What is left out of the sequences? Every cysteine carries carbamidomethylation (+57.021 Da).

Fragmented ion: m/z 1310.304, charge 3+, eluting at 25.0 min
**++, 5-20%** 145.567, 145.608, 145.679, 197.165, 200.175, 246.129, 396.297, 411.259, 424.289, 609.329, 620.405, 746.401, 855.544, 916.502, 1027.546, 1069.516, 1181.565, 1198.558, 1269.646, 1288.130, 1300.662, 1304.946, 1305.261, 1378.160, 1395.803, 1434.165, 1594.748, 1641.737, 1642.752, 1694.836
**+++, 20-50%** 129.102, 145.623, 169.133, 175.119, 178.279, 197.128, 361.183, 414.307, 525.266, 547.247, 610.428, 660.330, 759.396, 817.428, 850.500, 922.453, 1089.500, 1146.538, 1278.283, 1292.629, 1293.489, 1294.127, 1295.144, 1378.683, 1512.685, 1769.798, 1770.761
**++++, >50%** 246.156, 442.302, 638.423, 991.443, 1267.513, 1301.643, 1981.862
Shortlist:
- QSVNISLSGCQPAPEGYSPTLQWQQQQVAHFSTVR	very likely
Modifications: only the fixed ones
Molecular formula: C171H262N50O55S
Calculated monoisotopic mass: 3927.8962 Da
Share of listed intensity explained: 11%
Bonds covered: 9 of 34
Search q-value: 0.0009
Protein match: Gem-associated protein 2 (Gemin2, Q9CQQ4)
Species: Mus musculus
Measured neutral mass: 3927.890 Da
Ions assigned: 175.119 = y_1, 525.266 = b_5-17, 609.329 = y_5, 746.401 = y_6, 817.428 = y_7, 916.502 = y_8, 1027.546 = y_17(2+), 1294.127 = y_22(2+), 1300.662 = y_11, 1378.160 = y_24(2+)

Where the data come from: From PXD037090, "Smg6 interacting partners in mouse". Origin (species): Mus musculus. Recorded for this sample: material: chromatoid body from testis; genotype: control (Smg6 floxed, Ngn3-Cre negative); extract: DDX4 immunoprecipitation (chromatoid body isolation). Protease: trypsin. The peptide ions were fragmented by HCD; the mass spectrometer was LTQ Orbitrap Elite.